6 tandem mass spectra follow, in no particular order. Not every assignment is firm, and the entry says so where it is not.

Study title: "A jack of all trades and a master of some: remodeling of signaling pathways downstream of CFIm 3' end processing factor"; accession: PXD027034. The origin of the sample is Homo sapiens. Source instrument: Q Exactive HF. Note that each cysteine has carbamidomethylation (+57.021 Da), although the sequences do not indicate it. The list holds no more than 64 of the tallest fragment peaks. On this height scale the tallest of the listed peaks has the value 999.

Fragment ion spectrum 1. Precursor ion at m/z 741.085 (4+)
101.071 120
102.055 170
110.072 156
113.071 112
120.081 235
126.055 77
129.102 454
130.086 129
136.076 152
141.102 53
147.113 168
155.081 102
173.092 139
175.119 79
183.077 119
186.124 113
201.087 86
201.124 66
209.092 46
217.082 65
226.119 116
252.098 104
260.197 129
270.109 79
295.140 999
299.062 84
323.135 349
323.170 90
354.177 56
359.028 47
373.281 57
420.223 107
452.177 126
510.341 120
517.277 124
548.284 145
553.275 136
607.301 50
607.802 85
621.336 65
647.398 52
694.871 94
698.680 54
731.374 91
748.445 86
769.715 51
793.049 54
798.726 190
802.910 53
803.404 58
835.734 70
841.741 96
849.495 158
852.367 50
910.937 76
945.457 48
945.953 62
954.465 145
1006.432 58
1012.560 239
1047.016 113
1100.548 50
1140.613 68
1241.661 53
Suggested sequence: EAS(ph)AESDVGKSSESEFTQYTTHHILK (prob. 0.50); else EASAES(ph)DVGKSSESEFTQYTTHHILK (prob. 0.45)
The peaks do not settle the modification site.
Observed mass: 2960.311 Da
Peak labels, taking the likeliest candidate:
  101.071 imm. Q
  102.055 a1
  110.072 imm. H
  120.081 imm. F
  129.102 y1-H2O
  130.086 y1-NH3
  136.076 imm. Y
  147.113 y1
  173.092 a2
  183.077 b2-H2O
  186.124 int(GK)
  201.087 b2
  217.082 int(ES)
  260.197 y2
  270.109 b3-H3PO4
  373.281 y3
  510.341 y4
  621.336 y10²⁺
  647.398 y5
  694.871 y11²⁺
  731.374 y19³⁺
  748.445 y6
  769.715 y20³⁺
  798.726 y21³⁺
  802.910 y13²⁺
  803.404 y13²⁺ isotope
  841.741 y22³⁺
  849.495 y7
  910.937 y15²⁺
  945.457 y16-H2O²⁺
  945.953 y16-NH3²⁺
  954.465 y16²⁺
  1012.560 y8
  1047.016 y18²⁺
  1140.613 y9
  1241.661 y10

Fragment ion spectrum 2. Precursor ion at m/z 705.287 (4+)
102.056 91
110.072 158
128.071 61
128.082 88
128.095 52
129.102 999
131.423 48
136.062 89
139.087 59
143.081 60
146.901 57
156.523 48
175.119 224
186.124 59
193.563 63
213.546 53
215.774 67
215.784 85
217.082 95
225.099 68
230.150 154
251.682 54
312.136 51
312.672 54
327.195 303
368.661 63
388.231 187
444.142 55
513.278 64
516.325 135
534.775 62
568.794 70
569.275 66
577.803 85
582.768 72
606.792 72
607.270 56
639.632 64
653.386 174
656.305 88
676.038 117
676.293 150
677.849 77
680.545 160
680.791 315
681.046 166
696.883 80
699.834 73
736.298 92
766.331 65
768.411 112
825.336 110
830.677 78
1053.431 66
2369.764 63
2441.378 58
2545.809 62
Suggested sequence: no peptide assigned
Observed mass: 2817.119 Da

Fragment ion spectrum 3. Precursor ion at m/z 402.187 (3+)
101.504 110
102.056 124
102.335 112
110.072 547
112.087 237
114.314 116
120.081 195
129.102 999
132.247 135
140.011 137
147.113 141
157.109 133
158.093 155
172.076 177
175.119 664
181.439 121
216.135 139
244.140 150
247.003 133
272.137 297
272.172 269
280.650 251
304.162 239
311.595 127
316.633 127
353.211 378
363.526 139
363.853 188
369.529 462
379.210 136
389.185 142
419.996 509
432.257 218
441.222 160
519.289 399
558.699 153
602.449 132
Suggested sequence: RSQS(ph)FSKER (prob. 0.90)
Observed mass: 1203.539 Da
Peak labels:
  102.056 imm. E
  112.087 imm. R-NH3
  120.081 imm. F
  157.109 y1-H2O
  158.093 y1-NH3
  175.119 y1
  244.140 b2
  304.162 y2
  369.529 precursor-H3PO4³⁺
  432.257 y3
  441.222 b4-H3PO4
  519.289 y4

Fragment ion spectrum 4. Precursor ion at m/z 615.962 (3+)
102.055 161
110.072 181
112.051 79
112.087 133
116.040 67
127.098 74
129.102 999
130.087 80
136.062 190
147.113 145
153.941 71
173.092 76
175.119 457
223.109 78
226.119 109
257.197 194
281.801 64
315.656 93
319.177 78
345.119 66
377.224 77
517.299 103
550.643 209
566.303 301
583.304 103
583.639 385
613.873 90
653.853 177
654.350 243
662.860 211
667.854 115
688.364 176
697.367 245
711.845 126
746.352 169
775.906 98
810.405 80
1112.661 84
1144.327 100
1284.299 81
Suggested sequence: no peptide assigned
Observed mass: 1844.864 Da

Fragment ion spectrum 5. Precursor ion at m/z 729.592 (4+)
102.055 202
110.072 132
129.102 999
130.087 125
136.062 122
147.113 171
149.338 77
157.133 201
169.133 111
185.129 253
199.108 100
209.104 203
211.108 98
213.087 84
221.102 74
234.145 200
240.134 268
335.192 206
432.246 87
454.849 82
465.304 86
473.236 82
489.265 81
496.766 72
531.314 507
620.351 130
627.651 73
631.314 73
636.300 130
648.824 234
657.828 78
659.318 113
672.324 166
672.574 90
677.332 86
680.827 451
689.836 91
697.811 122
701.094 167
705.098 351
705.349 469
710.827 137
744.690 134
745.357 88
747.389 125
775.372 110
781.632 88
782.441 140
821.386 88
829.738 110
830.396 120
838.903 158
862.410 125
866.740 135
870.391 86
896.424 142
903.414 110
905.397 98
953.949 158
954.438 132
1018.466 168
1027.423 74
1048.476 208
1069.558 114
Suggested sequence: IAEKGS(ph)TIETEQKEDKGEDSEPVTSK (prob. 0.65); else IAEKGST(ph)IETEQKEDKGEDSEPVTSK (prob. 0.30)
The peaks do not settle the modification site.
Observed mass: 2914.339 Da
Peak labels, taking the likeliest candidate:
  102.055 imm. E
  129.102 y1-H2O
  130.087 y1-NH3
  147.113 y1
  157.133 a2
  185.129 b2
  234.145 y2
  335.192 y3
  531.314 y5
  636.300 y17³⁺
  705.098 precursor-H3PO4⁴⁺
  705.349 precursor-H3PO4⁴⁺ isotope
  710.827 y13²⁺
  747.389 y7
  782.441 b8-H3PO4
  830.396 y15-NH3²⁺
  838.903 y15²⁺
  862.410 y8
  870.391 b15²⁺
  953.949 y17²⁺
  954.438 b17-NH3²⁺
  1018.466 y18²⁺
  1048.476 y10

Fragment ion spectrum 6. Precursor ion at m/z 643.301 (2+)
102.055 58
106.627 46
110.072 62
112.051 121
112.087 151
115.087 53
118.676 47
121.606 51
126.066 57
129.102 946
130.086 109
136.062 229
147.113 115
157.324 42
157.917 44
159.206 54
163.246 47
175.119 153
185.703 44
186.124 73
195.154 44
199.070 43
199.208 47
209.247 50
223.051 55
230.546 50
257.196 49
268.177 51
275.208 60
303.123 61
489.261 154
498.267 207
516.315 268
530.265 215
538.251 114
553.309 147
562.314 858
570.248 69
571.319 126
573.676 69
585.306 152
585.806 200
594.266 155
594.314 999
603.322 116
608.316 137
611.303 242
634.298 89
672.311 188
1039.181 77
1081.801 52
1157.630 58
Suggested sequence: none found
Observed mass: 1284.587 Da